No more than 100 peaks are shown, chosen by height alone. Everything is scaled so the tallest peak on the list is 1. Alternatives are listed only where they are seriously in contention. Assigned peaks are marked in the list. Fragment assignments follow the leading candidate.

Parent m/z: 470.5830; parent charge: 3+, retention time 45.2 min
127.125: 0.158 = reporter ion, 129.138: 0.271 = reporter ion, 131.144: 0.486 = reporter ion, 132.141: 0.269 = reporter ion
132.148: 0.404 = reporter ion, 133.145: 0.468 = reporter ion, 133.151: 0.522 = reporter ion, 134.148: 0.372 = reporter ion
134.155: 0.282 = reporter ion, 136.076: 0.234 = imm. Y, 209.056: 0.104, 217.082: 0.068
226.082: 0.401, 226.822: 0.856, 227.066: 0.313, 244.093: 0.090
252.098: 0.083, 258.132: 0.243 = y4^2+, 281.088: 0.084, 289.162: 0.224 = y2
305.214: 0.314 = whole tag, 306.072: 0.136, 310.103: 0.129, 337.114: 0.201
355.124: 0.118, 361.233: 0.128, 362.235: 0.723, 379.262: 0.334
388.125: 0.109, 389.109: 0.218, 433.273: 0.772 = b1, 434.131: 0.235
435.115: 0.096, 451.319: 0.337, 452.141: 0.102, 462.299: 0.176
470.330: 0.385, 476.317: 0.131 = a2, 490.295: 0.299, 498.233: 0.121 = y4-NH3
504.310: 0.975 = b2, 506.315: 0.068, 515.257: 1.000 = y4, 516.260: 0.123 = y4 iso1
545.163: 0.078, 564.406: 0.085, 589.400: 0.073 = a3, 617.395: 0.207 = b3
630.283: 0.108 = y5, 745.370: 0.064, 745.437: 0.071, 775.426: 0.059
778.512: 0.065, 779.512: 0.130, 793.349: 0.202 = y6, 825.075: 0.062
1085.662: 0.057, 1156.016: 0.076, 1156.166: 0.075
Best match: (+304.21)-QAIYDPENR, high, 99%
Monoisotopic mass: 1408.7271 Da
Error: +0.0 ppm
Share of listed intensity explained: 55%
Backbone bonds with an ion: 6 of 8
Precursor neutral mass: 1408.727 Da
Residues whose order the peaks leave open: P6-E7, N8-R9

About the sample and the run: Digested with trypsin. The instrument used was Orbitrap Fusion Lumos.